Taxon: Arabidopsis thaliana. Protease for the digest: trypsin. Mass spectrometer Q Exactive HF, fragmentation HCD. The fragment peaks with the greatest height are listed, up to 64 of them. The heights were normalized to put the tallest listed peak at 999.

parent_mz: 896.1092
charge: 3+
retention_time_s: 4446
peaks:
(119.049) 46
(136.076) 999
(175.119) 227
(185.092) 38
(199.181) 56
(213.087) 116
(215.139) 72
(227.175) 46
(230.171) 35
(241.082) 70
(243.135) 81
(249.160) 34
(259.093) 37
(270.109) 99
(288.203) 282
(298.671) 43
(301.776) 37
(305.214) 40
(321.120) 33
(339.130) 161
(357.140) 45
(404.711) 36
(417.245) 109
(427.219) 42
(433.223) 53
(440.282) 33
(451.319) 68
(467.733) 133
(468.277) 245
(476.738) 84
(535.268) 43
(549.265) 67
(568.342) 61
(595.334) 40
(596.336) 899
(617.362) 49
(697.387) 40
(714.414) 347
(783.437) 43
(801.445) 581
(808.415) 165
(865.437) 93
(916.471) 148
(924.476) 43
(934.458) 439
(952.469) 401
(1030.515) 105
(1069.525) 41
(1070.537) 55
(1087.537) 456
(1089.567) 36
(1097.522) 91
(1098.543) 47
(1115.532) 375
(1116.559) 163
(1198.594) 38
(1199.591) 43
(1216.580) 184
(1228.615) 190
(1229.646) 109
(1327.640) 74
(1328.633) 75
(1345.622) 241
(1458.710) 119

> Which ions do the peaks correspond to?
136.076  immonium Y
175.119  y1
185.092  int. SP
199.181  int. LI-CO
213.087  int. PD
215.139  int. IE-CO
227.175  int. LI
241.082  int. EE-H2O
243.135  int. IE
259.093  int. EE
270.109  int. PDG
288.203  y2
305.214  whole tag
357.140  int. PDGS
417.245  y3
427.219  int. PSLE
440.282  a1
468.277  b1
535.268  y10-H2O^2
568.342  a2
596.336  b2
617.362  y5
697.387  y6-NH3
714.414  y6
783.437  y7-H2O
801.445  y7
808.415  b4
865.437  b5
916.471  y8
924.476  a6
934.458  b6-H2O
952.469  b6
1030.515  y9
1069.525  y10-H2O
1070.537  y10-H2O M+1
1087.537  y10
1097.522  b7-H2O
1115.532  b7
1216.580  y11
1228.615  b8
1345.622  y12
1458.710  y13

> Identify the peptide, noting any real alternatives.
1. (tmtpro)-YQPDGSYLIEEGNDSPSLELR | 99%

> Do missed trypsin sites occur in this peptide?
No.

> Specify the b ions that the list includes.
b1, b2, b4, b5, b6, b7 and b8.

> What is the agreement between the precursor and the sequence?
The calculated value is m/z 896.1104, and the resulting error is -1.4 ppm.